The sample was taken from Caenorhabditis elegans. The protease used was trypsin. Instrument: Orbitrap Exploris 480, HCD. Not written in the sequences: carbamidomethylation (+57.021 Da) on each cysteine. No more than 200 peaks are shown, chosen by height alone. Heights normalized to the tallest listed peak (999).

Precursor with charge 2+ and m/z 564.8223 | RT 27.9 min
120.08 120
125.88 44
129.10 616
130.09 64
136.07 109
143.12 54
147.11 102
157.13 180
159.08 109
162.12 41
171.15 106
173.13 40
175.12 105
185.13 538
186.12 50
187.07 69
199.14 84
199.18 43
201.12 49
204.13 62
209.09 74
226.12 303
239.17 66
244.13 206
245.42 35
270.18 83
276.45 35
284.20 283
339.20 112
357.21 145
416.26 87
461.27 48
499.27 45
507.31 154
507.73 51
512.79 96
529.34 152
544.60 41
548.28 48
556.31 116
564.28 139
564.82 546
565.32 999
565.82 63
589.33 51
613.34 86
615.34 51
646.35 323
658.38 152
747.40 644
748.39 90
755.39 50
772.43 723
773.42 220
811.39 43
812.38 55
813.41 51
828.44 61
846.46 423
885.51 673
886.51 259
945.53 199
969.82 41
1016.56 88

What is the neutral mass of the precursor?
Neutral mass: 1127.630 Da; formula: (m/z − 1.00728) × 2.

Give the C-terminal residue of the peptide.
It is arginine (R).

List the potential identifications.
DKLNELQLR
Probability correct: 99%

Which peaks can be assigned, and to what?
175.12 -> y1, 416.26 -> y3, 529.34 -> y4, 658.38 -> y5, 772.43 -> y6, 885.51 -> y7, 507.31 -> y8^2, 244.13 -> b2, 357.21 -> b3, 226.12 -> b2-18, 339.20 -> b3-18, 556.31 -> prec-17^2, 564.82 -> prec^2, 886.51 -> y7 iso1

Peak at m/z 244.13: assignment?
m/z 244.13 is identified as b2, representing the first 2 residues (DK), charge 1+.

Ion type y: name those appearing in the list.
y1, y3, y4, y5, y6, y7 and y8.

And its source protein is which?
GOLD domain-containing protein (tmed-4, Q9U1Z4), residues 135 to 143.